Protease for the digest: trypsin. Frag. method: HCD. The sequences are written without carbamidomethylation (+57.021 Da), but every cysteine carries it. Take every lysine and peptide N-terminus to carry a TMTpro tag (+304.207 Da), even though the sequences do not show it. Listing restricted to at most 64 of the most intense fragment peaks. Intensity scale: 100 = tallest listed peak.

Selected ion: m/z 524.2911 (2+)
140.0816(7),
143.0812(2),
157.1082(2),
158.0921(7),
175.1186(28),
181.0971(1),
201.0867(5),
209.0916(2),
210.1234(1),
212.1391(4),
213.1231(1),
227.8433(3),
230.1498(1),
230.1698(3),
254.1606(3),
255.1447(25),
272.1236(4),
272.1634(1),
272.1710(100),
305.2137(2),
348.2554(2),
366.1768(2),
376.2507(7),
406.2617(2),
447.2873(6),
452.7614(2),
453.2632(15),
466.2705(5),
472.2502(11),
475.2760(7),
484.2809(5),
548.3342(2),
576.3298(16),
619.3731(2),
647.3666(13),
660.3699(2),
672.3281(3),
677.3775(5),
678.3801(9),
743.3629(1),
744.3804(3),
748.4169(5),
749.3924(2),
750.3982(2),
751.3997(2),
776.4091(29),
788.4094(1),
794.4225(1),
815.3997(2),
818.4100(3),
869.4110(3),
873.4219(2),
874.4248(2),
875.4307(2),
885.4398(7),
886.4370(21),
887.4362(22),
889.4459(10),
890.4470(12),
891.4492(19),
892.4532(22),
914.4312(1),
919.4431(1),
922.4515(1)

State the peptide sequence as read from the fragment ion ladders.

A neutral mass of 1046.568 Da follows from the precursor at m/z 524.2911 with charge 2+.

y series, C-terminal end first, starting from the mass of water plus a proton (19.018):
y1 175.1186: +156.1008 = R
y2 272.1710: +97.0524 = P
y4 472.2502: +200.0792 = a gap that fits A + E (order open)
y6 672.3281: +200.0779 = a gap that fits A + E (order open)
The whole peptide (MH+) lies 375.25 above the last y ion, matching A with the terminal +304.21

From the N-terminus, the b series, with one proton (1.007) as its origin:
b1 376.2507: +375.2434 = A with the terminal +304.21
b2 447.2873: +71.0366 = A
b3 576.3298: +129.0425 = E
b4 647.3666: +71.0368 = A
b5 776.4091: +129.0425 = E
From the last b ion up to MH+ less water: 253.16 = a gap that fits P + R (order open)

The peptide assignment is AAEAEPR, for which the calculated mass is 1046.568 Da.

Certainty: secure
Ions assigned:
ion	m/z
y2	272.1710
b5	776.4091
y1	175.1186
y2-NH3	255.1447
b3	576.3298
b4	647.3666
y4	472.2502
y1-NH3	158.0921
b1	376.2507
b2	447.2873
a5	748.4169
int AE	201.0867
int AEA	272.1236
y2-H2O	254.1606
y6	672.3281
a3	548.3342
whole tag	305.2137
a1	348.2554
y1-H2O	157.1082
a4	619.3731